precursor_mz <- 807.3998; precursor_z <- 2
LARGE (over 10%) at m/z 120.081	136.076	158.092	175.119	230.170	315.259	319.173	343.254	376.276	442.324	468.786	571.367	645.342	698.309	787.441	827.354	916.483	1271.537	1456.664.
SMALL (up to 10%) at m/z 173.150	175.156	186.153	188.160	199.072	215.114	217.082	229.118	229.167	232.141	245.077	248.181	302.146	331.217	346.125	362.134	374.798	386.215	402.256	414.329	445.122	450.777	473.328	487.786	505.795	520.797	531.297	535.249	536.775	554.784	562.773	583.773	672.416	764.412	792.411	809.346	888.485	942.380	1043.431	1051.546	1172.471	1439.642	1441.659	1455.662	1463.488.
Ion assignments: imm Y (136.076), y1-NH3 (158.092), y1 (175.119), int. TD-H2O (199.072), y2-NH3 (215.114), int. TD (217.082), int. VE (229.118), tag ion (230.170), y2 (232.141), int. DE (245.077), y3-NH3 (302.146), a1 (315.259), y3 (319.173), b1 (343.254), int. ETD (346.125), a2 (414.329), b2 (442.324), y5 (535.249), b3 (571.367), b4 (672.416), y6 (698.309), b5 (787.441), y7-H2O (809.346), y7 (827.354), a6 (888.485), b6 (916.483), y8 (942.380), y9 (1043.431), y10 (1172.471), y11 (1271.537)
Peptide candidates:
  [TMT6plex]-LVETDEYSESGR 99%
PTMs: a TMT 6/10/11-plex tag on the N-terminus
Chemical formula: C65[13C]4H109N16[15N]O27
Precursor mass error: +4.2 ppm
Intensity explained: 67%
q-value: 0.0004
Order not fixed by the main ion series: S8-E9

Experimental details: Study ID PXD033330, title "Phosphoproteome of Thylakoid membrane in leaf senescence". Source species: Arabidopsis thaliana. Thylakoid membrane proteins digested, TMT 6-plex labelled, mid-pH RPLC fractionated (24 concatenated fractions, 12 combined for Fe3+-NTA IMAC phosphopeptide enrichment); nanoLC (100 cm C18, 240 min gradient) Q Exactive HCD data-dependent acquisition. Enzyme: trypsin. Data were collected on Q Exactive.